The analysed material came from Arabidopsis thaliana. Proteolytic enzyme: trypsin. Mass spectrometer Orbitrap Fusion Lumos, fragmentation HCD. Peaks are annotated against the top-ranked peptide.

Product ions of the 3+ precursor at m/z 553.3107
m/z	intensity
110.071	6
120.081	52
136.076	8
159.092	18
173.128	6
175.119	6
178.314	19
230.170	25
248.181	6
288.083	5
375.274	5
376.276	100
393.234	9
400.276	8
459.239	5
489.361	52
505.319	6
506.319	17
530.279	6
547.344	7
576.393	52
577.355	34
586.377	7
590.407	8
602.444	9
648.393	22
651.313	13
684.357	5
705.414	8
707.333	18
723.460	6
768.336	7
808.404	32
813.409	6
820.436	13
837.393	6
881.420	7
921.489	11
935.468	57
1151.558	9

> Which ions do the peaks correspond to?
y1 +K[TMT6plex] = 376.276; y2 +I = 489.361; y3 +S = 576.393; y4 +F = 723.460; b1 +[TMT6plex]-Y = 393.234; b2 +L = 506.319; b3 +A = 577.355; b4 +A = 648.393; b5 +G = 705.414; b6 +D = 820.436; b7 +D = 935.468; b9-H2O = 1151.558; internal GDD = 288.083; imm(F) = 120.081; imm(Y) = 136.076; tag ion = 230.170

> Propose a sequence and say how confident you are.
[TMT6plex]-YLAAGDDFSIK[TMT6plex]
Posterior probability: 0.99

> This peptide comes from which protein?
Protein TOPLESS (TPL, Q94AI7), residues 612 to 622; number of other genes with the same peptide: 7.

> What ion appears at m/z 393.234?
At m/z 393.234: b1, corresponding to the first residue (Y), charge 1+.